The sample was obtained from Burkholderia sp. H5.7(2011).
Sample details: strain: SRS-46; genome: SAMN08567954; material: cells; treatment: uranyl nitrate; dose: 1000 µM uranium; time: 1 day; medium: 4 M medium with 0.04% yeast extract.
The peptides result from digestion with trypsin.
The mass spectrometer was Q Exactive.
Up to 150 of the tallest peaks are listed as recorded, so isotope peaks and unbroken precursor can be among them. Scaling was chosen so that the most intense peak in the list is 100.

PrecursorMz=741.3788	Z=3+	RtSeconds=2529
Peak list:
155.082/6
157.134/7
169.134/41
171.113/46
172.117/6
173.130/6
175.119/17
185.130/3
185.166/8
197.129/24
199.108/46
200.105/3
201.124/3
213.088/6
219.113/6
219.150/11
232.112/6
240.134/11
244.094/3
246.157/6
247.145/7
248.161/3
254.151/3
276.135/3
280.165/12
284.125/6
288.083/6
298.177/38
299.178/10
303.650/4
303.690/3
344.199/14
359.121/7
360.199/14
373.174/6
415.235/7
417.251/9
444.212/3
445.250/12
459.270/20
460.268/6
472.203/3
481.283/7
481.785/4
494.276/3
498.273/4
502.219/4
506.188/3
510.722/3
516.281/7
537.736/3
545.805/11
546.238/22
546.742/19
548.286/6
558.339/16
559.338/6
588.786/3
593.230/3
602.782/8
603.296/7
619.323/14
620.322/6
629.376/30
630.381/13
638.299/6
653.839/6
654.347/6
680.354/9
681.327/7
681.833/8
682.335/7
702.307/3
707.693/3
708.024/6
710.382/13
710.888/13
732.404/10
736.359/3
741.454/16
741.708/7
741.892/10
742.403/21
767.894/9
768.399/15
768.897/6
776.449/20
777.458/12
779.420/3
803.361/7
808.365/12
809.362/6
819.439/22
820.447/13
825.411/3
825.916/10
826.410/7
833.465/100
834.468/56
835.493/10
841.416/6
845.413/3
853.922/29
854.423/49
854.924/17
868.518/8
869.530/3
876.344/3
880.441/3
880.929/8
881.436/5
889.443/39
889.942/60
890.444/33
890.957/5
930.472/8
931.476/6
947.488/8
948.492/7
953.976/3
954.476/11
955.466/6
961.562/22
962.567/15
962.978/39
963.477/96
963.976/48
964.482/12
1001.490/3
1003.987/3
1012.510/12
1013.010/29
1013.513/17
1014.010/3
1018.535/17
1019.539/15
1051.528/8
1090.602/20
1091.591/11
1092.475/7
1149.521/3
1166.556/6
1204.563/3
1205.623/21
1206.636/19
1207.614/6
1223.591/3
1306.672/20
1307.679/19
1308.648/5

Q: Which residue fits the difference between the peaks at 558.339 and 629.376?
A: That is a gap of 71.037, so it matches alanine (A) (residue mass 71.037).

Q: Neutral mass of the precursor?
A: By the relation M = (m/z − 1.00728) × 3, M is 2221.115 Da.

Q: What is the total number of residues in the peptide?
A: Residues: 21.

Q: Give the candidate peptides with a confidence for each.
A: TPVFAGDDLTDEKGFAVVNAR [0.99]

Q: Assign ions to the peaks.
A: 175.119 y1+, 246.157 y2+, 360.199 y3+, 459.270 y4+, 558.339 y5+, 629.376 y6+, 776.449 y7+, 833.465 y8+, 961.562 y9+, 481.283 y9++, 1090.602 y10+, 545.805 y10++, 1205.623 y11+, 1306.672 y12+, 653.839 y12++, 710.382 y13++, 767.894 y14++, 825.411 y15++, 853.922 y16++, 889.443 y17++, 962.978 y18++, 1012.510 y19++, 707.693 y20+++, 199.108 b2+, 298.177 b3+, 445.250 b4+, 516.281 b5+, 803.361 b8+, 845.413 y16-NH3++, 880.441 y17-H2O++, 880.929 y17-NH3++, 953.976 y18-H2O++, 954.476 y18-NH3++, 1003.987 y19-NH3++, 280.165 b3-H2O+, 498.273 b5-H2O+, 171.113 a2+, 417.251 a4+, 169.134 internal PV-CO, 197.129 internal PV, 219.113 internal FA, 219.150 internal VF-CO, 244.094 internal AGD, 247.145 internal VF, 276.135 internal FAG, 288.083 internal GDD, 344.199 internal PVF, 359.121 internal AGDD, 373.174 internal DEK, 415.235 internal PVFA, 172.117 a2+ M+1, 299.178 b3+ M+1, 481.785 y9++ M+1, 559.338 y5+ M+1, 630.381 y6+ M+1, 654.347 y12++ M+1, 708.024 y20+++ M+1, 710.888 y13++ M+1, 768.399 y14++ M+1, 768.897 y14++ M+2, 777.458 y7+ M+1, 834.468 y8+ M+1, 854.423 y16++ M+1, 854.924 y16++ M+2, 881.436 y17-NH3++ M+1, 889.942 y17++ M+1, 890.444 y17++ M+2, 962.567 y9+ M+1, 1013.010 y19++ M+1, 1013.513 y19++ M+2, 1014.010 y19++ M+3, 1206.636 y11+ M+1, 1307.679 y12+ M+1